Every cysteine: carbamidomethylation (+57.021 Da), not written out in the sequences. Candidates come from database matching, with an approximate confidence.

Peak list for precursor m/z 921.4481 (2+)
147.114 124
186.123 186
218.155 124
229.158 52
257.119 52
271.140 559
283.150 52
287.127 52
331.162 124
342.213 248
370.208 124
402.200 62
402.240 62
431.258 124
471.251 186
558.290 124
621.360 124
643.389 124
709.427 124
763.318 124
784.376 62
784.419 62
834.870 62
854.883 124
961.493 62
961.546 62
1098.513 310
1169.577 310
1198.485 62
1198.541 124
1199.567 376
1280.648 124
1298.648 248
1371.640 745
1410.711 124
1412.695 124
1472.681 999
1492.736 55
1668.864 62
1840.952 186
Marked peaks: 147.114 (y1), 621.360 (y5), 784.419 (y6), 1169.577 (y10), 1371.640 (y12), 1472.681 (y13), 271.140 (b3), 370.208 (b4), 471.251 (b5), 558.290 (b6), 229.158 (y2-NH3), 342.213 (a4), 402.200 (NVTS internal)
Proposed peptide: GVNVTSDGNVDYVEFVK
Estimated probability: 99%
Next best: none in contention
Mods: none
Monoisotopic mass: 1840.8843 Da
Bonds covered: 8 of 16
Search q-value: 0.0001

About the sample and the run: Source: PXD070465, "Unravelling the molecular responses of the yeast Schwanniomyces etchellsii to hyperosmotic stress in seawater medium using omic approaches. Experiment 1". Sample details: organism: Schwanniomyces etchellsii; strain: CECT 11406; material: yeast cells. Cleavage enzyme: trypsin. Analysis was carried out on TripleTOF 6600+.